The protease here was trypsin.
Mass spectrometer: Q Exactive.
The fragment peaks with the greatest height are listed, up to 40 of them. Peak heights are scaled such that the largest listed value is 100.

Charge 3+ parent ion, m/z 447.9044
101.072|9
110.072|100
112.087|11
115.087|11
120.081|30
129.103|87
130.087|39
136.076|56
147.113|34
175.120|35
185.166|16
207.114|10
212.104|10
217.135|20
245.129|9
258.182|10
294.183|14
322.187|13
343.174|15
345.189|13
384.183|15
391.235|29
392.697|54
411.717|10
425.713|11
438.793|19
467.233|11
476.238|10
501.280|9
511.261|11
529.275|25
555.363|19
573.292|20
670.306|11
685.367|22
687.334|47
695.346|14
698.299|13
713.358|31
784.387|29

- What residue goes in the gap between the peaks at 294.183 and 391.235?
  The gap comes to 97.052. The residue that fits is proline (P), residue mass 97.053.

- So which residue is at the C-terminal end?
  The residue is lysine (K).

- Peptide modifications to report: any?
  No.

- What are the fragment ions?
  110.072 immonium H | 129.103 y1-H2O | 130.087 y1-NH3 | 147.113 y1 | 713.358 b7 | 120.081 immonium F | 391.235 y3 | 529.275 b5 | 685.367 a7 | 294.183 y2 | 695.346 b7-H2O | 345.189 b3 | 425.713 b8 2+ | 112.087 immonium R-NH3 | 467.233 b9-H2O 2+ | 511.261 b5-H2O | 476.238 b9 2+ | 501.280 a5

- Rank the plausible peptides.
  1) TSRPSPSHTPFK - very high, 99%

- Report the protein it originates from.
  RNA binding protein Jsn1 (NCU06199, Q7SBC4), residues 166 to 177.

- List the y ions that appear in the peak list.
  y1, y2 and y3.